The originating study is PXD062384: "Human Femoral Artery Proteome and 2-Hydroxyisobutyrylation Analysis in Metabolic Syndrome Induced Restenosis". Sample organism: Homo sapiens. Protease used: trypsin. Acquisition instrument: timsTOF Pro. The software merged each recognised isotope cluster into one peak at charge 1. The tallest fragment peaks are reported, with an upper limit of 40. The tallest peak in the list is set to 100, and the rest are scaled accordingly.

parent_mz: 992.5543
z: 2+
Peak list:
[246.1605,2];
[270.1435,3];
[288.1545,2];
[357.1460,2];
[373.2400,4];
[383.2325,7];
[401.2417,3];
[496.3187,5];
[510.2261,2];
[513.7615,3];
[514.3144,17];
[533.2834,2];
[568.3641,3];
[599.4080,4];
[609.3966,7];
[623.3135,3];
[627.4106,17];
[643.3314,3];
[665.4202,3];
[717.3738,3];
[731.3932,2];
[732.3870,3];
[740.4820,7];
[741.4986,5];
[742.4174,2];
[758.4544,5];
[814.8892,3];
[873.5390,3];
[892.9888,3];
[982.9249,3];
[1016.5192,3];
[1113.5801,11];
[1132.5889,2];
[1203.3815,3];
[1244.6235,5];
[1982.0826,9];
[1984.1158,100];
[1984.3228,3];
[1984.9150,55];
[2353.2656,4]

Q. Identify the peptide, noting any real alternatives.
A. LSSLIILMPHHVEPLER, secure, 99%

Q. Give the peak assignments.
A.
643.3314  y5
742.4174  y6
1016.5192  y8
1113.5801  y9
1244.6235  y10
288.1545  b3
401.2417  b4
514.3144  b5
627.4106  b6
740.4820  b7
270.1435  b3-H2O
383.2325  b4-H2O
496.3187  b5-H2O
609.3966  b6-H2O
599.4080  a6

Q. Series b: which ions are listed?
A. b3, b4, b5, b6 and b7.

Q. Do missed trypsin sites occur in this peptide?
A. None.